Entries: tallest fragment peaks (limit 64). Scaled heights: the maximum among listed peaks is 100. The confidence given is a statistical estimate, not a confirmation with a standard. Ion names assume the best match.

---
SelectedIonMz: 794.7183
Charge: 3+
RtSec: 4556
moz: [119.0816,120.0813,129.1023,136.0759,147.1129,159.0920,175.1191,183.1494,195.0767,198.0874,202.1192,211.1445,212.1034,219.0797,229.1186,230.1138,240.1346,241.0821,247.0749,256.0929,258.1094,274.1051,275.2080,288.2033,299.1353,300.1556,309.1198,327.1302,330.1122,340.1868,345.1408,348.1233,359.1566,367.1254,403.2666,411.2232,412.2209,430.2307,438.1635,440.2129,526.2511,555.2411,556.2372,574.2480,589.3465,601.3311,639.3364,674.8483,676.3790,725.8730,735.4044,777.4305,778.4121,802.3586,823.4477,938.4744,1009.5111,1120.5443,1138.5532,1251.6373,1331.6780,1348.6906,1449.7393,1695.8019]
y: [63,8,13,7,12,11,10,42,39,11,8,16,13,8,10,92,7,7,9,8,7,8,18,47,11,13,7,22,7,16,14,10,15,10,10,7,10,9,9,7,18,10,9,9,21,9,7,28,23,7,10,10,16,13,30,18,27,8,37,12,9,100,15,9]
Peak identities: immonium F 120.0813; y1-18 129.1023; y1 147.1129; immonium W 159.0920; internal PI-28 183.1494; a2 202.1192; internal PI 211.1445; b2-18 212.1034; internal DM-28 219.0797; internal ID 229.1186; b2 230.1138; internal DM 247.0749; internal EGS-18 256.0929; internal QE 258.1094; internal EGS 274.1051; y2 275.2080; internal AID 300.1556; internal DMT-18 330.1122; internal PIE 340.1868; internal EGSA 345.1408; internal DMT 348.1233; b3 359.1566; y3 403.2666; internal PIEA 411.2232; internal PIEAD 526.2511; b6-18 556.2372; b6 574.2480; y4 589.3465; y11^2+ 674.8483; y5 676.3790; b8 802.3586; y6 823.4477; y7 938.4744; y8 1009.5111; y9-18 1120.5443; y9 1138.5532; y10 1251.6373; y11 1348.6906; y12 1449.7393; y14 1695.8019
Interpretation: TQEGSAIDMTPIEADFSWQKK (very strong)
Modifications: none; Elemental formula: C104H160N26O36S; Share of listed intensity explained: 68%; Species: Homo sapiens

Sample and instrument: The sample material stems from Homo sapiens. Sample conditions: clinical group: histologically normal; time: adult; material: gallbladder; extract: basic reversed-phase peptide fractionation; method: basic reversed-phase fractionation, LTQ Orbitrap Elite; fraction: 10. Peptides were generated by digestion with trypsin. Frag. method: HCD.